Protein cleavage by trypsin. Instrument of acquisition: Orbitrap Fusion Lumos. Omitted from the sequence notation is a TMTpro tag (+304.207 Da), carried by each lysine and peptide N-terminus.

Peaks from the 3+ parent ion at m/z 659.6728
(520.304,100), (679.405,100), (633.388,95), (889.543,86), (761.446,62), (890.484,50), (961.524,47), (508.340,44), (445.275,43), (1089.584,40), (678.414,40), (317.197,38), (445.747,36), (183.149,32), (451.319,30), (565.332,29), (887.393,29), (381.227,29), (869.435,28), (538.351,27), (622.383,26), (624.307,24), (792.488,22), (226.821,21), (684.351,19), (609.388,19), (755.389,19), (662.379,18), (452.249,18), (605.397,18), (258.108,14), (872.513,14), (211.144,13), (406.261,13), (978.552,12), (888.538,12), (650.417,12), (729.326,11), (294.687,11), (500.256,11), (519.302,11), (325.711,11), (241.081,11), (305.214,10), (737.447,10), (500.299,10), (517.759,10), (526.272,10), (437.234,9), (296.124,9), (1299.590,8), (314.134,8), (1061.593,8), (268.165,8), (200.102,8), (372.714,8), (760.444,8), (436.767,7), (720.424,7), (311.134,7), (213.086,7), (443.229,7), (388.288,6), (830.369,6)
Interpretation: M[Oxidation]LLPDTVGTGGDSHTR [probable, 90%]
Modifications: oxidation on M1 | Elemental formula: C76[13C]7H138N22[15N]2O29S | Monoisotopic mass: 1975.9958 Da | Precursor error: +0.4 ppm | Explained intensity: 15% | Bonds covered: 8 of 15 | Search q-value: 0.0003 | Precursor neutral mass: 1975.997 Da | Stretches of unproven order: P4-D5, T6-V7, G10-D12, S13-R16
Marked peaks:
(520.304,100) <n/a>, (679.405,100) <n/a>, (633.388,95) <n/a>, (889.543,86) <n/a>, (761.446,62) <n/a>, (890.484,50) <b5>, (961.524,47) <n/a>, (508.340,44) <n/a>, (445.275,43) <n/a>, (1089.584,40) <n/a>, (678.414,40) <b3>, (317.197,38) <n/a>, (445.747,36) <n/a>, (183.149,32) <n/a>, (451.319,30) <n/a>, (565.332,29) <b2>, (887.393,29) <y9>, (381.227,29) <n/a>, (869.435,28) <n/a>, (538.351,27) <n/a>, (622.383,26) <n/a>, (624.307,24) <n/a>, (792.488,22) <n/a>, (226.821,21) <n/a>, (684.351,19) <n/a>, (609.388,19) <n/a>, (755.389,19) <n/a>, (662.379,18) <n/a>, (452.249,18) <b1>, (605.397,18) <n/a>, (258.108,14) <n/a>, (872.513,14) <n/a>, (211.144,13) <n/a>, (406.261,13) <n/a>, (978.552,12) <n/a>, (888.538,12) <n/a>, (650.417,12) <a3>, (729.326,11) <y7>, (294.687,11) <n/a>, (500.256,11) <y4>, (519.302,11) <n/a>, (325.711,11) <n/a>, (241.081,11) <n/a>, (305.214,10) <whole tag>, (737.447,10) <n/a>, (500.299,10) <n/a>, (517.759,10) <n/a>, (526.272,10) <n/a>, (437.234,9) <n/a>, (296.124,9) <n/a>, (1299.590,8) <y13>, (314.134,8) <n/a>, (1061.593,8) <n/a>, (268.165,8) <n/a>, (200.102,8) <n/a>, (372.714,8) <n/a>, (760.444,8) <n/a>, (436.767,7) <n/a>, (720.424,7) <n/a>, (311.134,7) <n/a>, (213.086,7) <n/a>, (443.229,7) <n/a>, (388.288,6) <n/a>, (830.369,6) <y8>
Probable co-eluting peptide: TNLQEAQPLGNGK/3 at m/z 660.04, with y1 = 451.319, y2 = 508.340, b2 = 520.304, y3 = 622.383, b3 = 633.388, y4 = 679.405, b4 = 761.446, y5 = 792.488, y6 = 889.543, b6 = 961.524, b7 = 1089.584